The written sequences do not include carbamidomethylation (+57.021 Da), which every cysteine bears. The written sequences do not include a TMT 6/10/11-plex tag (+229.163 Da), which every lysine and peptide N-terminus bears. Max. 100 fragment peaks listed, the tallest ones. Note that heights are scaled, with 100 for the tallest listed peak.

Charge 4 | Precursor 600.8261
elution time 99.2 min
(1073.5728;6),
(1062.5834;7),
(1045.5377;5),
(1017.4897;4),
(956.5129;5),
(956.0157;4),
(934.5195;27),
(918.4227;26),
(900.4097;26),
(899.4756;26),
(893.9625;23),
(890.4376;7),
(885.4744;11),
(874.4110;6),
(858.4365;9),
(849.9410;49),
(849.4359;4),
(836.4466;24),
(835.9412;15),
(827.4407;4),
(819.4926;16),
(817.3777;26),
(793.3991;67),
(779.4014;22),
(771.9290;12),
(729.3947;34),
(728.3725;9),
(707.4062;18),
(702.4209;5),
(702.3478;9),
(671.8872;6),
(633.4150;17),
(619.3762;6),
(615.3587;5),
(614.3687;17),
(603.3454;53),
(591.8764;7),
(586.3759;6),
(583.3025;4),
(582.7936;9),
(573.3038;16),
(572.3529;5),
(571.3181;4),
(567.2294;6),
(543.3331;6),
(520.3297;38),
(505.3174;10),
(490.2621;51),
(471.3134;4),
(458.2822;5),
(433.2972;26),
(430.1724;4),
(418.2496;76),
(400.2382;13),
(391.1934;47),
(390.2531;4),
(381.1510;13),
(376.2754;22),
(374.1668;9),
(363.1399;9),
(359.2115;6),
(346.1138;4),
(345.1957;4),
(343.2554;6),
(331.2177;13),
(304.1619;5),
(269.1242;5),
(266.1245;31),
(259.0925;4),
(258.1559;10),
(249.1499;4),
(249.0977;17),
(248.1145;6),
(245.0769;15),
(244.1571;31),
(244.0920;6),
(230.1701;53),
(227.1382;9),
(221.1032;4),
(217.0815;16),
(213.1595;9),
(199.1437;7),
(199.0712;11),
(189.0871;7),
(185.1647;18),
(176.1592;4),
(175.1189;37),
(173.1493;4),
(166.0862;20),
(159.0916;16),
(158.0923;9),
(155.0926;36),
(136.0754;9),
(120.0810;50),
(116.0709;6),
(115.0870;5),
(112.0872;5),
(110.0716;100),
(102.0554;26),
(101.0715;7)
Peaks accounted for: 102.0554: E immonium | 112.0872: R-NH3 immonium | 158.0923: y1-NH3 | 175.1189: y1 | 230.1701: intact tag | 304.1619: y2 | 331.2177: b1 | 374.1668: y3-NH3 | 390.2531: a2 | 391.1934: y3 | 400.2382: b2-H2O | 418.2496: b2 | 490.2621: y4 | 586.3759: a4 | 603.3454: y5 | 614.3687: b4 | 671.8872: y11 2+ | 702.4209: y6 | 707.4062: y12 2+ | 729.3947: b5 | 771.9290: y13 2+ | 793.3991: b12 2+ | 827.4407: y14-H2O 2+ | 836.4466: y14 2+ | 849.9410: b13 2+ | 858.4365: b6 | 893.9625: y15 2+ | 899.4756: b14 2+ | 956.0157: b15 2+ | 956.5129: b15 2+ isotope
Matches:
1. TSPVDEEALREELVLVSER, probability 99%
Matched intensity: 43%; Backbone bonds with an ion: 14 of 18

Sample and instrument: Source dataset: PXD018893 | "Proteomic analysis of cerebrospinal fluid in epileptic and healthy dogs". organism=Canis lupus familiaris. Recorded for this sample: material: cerebrospinal fluid. Proteins were proteolysed with trypsin. Measured on Q Exactive Plus.